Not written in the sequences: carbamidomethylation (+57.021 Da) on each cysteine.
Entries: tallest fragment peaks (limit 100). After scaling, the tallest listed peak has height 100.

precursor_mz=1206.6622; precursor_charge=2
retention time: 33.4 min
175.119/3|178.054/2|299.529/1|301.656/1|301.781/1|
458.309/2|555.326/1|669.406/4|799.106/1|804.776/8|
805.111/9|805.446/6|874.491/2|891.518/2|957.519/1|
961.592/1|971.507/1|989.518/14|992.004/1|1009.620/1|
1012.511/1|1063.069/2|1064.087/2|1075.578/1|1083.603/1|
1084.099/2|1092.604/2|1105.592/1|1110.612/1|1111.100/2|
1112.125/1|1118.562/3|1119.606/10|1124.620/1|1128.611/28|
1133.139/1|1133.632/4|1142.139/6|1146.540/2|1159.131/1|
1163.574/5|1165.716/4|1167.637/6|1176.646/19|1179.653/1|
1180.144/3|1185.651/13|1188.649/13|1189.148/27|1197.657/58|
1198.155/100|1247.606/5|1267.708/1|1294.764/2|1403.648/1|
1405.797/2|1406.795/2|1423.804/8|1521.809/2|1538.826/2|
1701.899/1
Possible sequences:
* EVPGVHVRDEEGLGIRPNIGIR - fairly high, 90%
Monoisotopic mass: 2411.3033 Da | Precursor mass error: +2.7 ppm | Share of listed intensity explained: 60% | Backbone bonds with an ion: 10 of 21 | Source protein: Putative Iron(III) dicitrate transport protein FecA (NITINOP_1884, A0A0S4KUJ1) | Taxon: Candidatus Nitrospira | Measured neutral mass: 2411.310 Da
Labelled peaks:
175.119	y1
458.309	y4
555.326	y5-NH3
669.406	y6
874.491	b8
957.519	y17-NH3 2+
971.507	b9-H2O
989.518	b9
1063.069	b20 2+
1083.603	y20-H2O 2+
1084.099	y20-NH3 2+
1092.604	y20 2+
1111.100	b21-NH3 2+
1118.562	b10
1119.606	b21 2+
1133.139	y21-H2O 2+
1133.632	y21-NH3 2+
1142.139	y21 2+
1165.716	y11
1197.657	precursor-H2O 2+
1198.155	precursor-NH3 2+
1247.606	b11
1294.764	y12
1405.797	y13-H2O
1406.795	y13-H2O 13C
1423.804	y13
1521.809	y14-NH3
1538.826	y14

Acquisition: The sample originates from Candidatus Nitrospira inopinata. The enzyme used for digestion was trypsin. Fragmentation by HCD; spectra measured on Q Exactive HF.